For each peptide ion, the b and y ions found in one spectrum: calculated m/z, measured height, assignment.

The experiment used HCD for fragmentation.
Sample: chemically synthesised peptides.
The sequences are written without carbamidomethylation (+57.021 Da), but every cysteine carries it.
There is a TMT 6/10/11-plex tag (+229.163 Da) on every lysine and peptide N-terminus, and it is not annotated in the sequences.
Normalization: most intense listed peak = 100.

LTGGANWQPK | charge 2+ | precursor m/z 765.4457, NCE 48
343.25|70.0 "b1+"
376.28|44.0 "y1+"
444.30|25.0 "b2+"
473.33|100.0 "y2+"
501.32|17.0 "b3+"
558.34|38.0 "b4+"
601.39|25.0 "y3+"
629.38|26.0 "b5+"
743.42|46.0 "b6+"
901.51|12.0 "y5+"
929.50|6.0 "b7+"
1029.57|1.0 "y7+"
1057.56|2.0 "b8+"

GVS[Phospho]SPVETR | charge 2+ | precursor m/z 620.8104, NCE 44
175.12|61.0 "y1+"
276.17|100.0 "y2+"
287.19|31.0 "b1+"
386.26|21.0 "b2+"
405.21|5.0 "y3+"
504.28|2.0 "y4+"
601.33|11.0 "y5+"
640.29|2.0 "b4+"
688.36|8.0 "y6+"

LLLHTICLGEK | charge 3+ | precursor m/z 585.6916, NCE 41
343.25|19.0 "b1+"
353.74|36.0 "b4++"
376.28|25.0 "y1+"
404.27|30.0 "b5++"
456.34|53.0 "b2+"
460.81|2.0 "b6++"
505.32|9.0 "y2+"
540.83|2.0 "b7++"
562.34|51.0 "y3+"
569.42|100.0 "b3+"
675.42|22.0 "y4+"
706.48|8.0 "b4+"
807.53|3.0 "b5+"
835.45|22.0 "y5+"
948.54|5.0 "y6+"
1049.59|2.0 "y7+"

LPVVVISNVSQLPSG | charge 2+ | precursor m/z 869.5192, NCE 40
163.07|6.0 "y2+"
260.12|64.0 "y3+"
343.25|54.0 "b1+"
373.21|4.0 "y4+"
440.31|7.0 "b2+"
539.38|35.0 "b3+"
638.44|100.0 "b4+"
737.51|89.0 "b5+"
850.60|23.0 "b6+"
937.63|8.0 "b7+"
1051.67|7.0 "b8+"
1237.77|3.0 "b10+"

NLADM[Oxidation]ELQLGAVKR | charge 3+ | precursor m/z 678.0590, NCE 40
175.12|40.0 "y1+"
266.69|2.0 "y2++"
316.23|23.0 "y3++"
344.21|60.0 "b1+"
351.74|4.0 "y4++"
380.26|9.0 "y5++"
436.80|10.0 "y6++"
457.30|42.0 "b2+"
500.83|13.0 "y7++"
528.33|46.0 "b3+"
532.38|5.0 "y2+"
557.37|33.0 "y8++"
621.89|16.0 "y9++"
631.45|6.0 "y3+"
643.36|100.0 "b4+"
695.41|3.0 "y10++"
702.48|7.0 "y4+"
759.50|50.0 "y5+"
790.40|9.0 "b5+"
844.98|1.0 "y13++"
872.59|33.0 "y6+"
919.44|20.0 "b6+"
929.53|1.0 "b13++"
1000.65|24.0 "y7+"
1032.52|4.0 "b7+"
1113.73|14.0 "y8+"
1160.58|2.0 "b8+"
1242.77|6.0 "y9+"

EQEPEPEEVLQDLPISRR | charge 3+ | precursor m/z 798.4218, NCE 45
175.12|52.0 "y1+"
314.70|24.0 "y5++"
331.22|17.0 "y2+"
359.21|38.0 "b1+"
371.24|17.0 "y6++"
418.25|4.0 "y3+"
487.27|46.0 "b2+"
492.78|1.0 "y8++"
531.34|4.0 "y4+"
598.86|1.0 "y10++"
616.31|100.0 "b3+"
628.39|11.0 "y5+"
713.37|14.0 "b4+"
741.47|12.0 "y6+"
776.43|4.0 "y13++"
842.41|84.0 "b5+"
856.50|3.0 "y7+"
889.48|2.0 "y15++"
939.46|1.0 "b6+"
984.56|2.0 "y8+"
1068.50|14.0 "b7+"
1097.64|2.0 "y9+"
1197.55|15.0 "b8+"
1296.62|3.0 "b9+"